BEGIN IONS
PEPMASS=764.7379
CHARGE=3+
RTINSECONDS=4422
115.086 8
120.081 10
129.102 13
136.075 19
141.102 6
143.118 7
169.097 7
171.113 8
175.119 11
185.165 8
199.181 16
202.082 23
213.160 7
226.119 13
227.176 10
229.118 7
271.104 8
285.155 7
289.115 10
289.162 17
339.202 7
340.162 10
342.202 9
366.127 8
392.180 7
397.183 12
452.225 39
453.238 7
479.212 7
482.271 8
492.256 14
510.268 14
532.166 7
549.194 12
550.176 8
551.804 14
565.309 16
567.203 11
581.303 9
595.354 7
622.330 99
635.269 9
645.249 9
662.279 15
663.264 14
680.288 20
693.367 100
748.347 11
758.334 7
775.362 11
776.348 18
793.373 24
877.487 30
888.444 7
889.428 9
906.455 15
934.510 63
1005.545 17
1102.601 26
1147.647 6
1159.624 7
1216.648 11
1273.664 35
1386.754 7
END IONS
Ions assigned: 175.119 (y1+), 289.162 (y3+), 452.225 (y4+), 565.309 (y5+), 622.330 (y6+), 693.367 (y7+), 877.487 (y9+), 934.510 (y10+), 1005.545 (y11+), 1102.601 (y12+), 551.804 (y12++), 1159.624 (y13+), 1216.648 (y14+), 1273.664 (y15+), 1386.754 (y16+), 202.082 (b2+), 289.115 (b3+), 567.203 (b5+), 680.288 (b6+), 793.373 (b7+), 906.455 (b8+), 271.104 (b3-H2O+), 549.194 (b5-H2O+), 550.176 (b5-NH3+), 662.279 (b6-H2O+), 663.264 (b6-NH3+), 775.362 (b7-H2O+), 776.348 (b7-NH3+), 888.444 (b8-H2O+), 889.428 (b8-NH3+), 141.102 (int(PA-CO)), 143.118 (int(IG-CO)), 169.097 (int(PA)), 171.113 (int(IG)), 199.181 (int(LI-CO)), 226.119 (int(GPA)), 227.176 (int(LI)), 229.118 (int(DL)), 285.155 (int(IGGG)), 339.202 (int(PAGL)), 342.202 (int(DLI)), 366.127 (int(SYD)), 392.180 (int(YDL)), 479.212 (int(SYDL)), 136.075 (Y immonium)
Match: SNSYDLIIIGGGPAGLAAGIYGGR
Est. probability: 99%
Competing matches: n/a
Modified residues: none
Precursor neutral mass: 2291.192 Da
Stretches of unproven order: S1-N2, Y4-D5, L16-A17

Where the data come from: Digest: trypsin. Fragmentation was carried out by HCD, with Orbitrap Exploris 480 as the instrument.